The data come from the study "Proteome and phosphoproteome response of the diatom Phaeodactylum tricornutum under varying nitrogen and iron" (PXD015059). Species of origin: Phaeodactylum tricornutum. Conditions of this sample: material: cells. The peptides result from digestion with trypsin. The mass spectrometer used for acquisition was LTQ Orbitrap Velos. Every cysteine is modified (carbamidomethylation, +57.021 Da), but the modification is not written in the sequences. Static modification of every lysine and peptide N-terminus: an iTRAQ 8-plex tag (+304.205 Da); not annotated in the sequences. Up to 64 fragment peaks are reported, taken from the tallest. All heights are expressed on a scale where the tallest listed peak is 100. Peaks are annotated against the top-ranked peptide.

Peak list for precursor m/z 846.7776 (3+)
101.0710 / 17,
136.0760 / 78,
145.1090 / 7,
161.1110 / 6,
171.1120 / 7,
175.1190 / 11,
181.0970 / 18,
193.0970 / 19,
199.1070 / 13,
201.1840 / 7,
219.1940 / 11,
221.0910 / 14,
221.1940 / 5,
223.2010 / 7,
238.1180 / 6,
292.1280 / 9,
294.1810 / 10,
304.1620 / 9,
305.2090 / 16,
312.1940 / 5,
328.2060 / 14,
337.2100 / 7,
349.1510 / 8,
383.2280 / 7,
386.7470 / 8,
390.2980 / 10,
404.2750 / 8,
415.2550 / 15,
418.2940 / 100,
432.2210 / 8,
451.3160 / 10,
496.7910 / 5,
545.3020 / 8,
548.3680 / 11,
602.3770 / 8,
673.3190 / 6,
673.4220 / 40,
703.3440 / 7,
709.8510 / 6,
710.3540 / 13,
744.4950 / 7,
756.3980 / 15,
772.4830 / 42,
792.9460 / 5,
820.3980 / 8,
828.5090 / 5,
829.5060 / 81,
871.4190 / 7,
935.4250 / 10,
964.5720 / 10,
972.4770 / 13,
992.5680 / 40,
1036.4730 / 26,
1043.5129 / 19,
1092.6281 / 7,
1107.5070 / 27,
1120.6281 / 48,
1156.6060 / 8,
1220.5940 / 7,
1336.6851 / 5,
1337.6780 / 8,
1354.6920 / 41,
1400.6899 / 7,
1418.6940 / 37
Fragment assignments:
m/z 175.1190: y1+ +R
m/z 304.1620: y2+ +E
m/z 432.2210: y3+ +Q
m/z 545.3020: y4+ +L
m/z 820.3980: y7+ +M(ox)GA
m/z 935.4250: y8+ +D
m/z 1036.4730: y9+ +T
m/z 1107.5070: y10+ +A
m/z 1220.5940: y11+ +L
m/z 1418.6940: y13+ +PT
m/z 709.8510: y13++
m/z 418.2940: b1+ +I
m/z 602.3770: b3+ +PS
m/z 673.4220: b4+ +A
m/z 772.4830: b5+ +V
m/z 829.5060: b6+ +G
m/z 992.5680: b7+ +Y
m/z 1120.6281: b8+ +Q
m/z 756.3980: y7-CH4SO+
m/z 972.4770: y9-CH4SO+
m/z 1043.5129: y10-CH4SO+
m/z 1354.6920: y13-CH4SO+
m/z 1400.6899: y13-H2O+
m/z 390.2980: a1+
m/z 744.4950: a5+
m/z 964.5720: a7+
m/z 1092.6281: a8+
m/z 171.1120: int. AV
m/z 181.0970: int. PT-H2O
m/z 193.0970: int. GY-CO
m/z 199.1070: int. PT
m/z 221.0910: int. GY
m/z 292.1280: int. YQ
m/z 294.1810: int. PTL-H2O
m/z 312.1940: int. PTL
m/z 349.1510: int. GYQ
m/z 383.2280: int. PTLA
m/z 101.0710: immonium Q
m/z 136.0760: immonium Y
Peptide call: IPSAVGYQPTLATDM(ox)GALQER
Probability correct: 0.99
PTMs: oxidation on M15; Explained intensity: 80%; Neutral mass: 2537.311 Da; Order taken from the database: P2-S3, P9-T10, M15-A17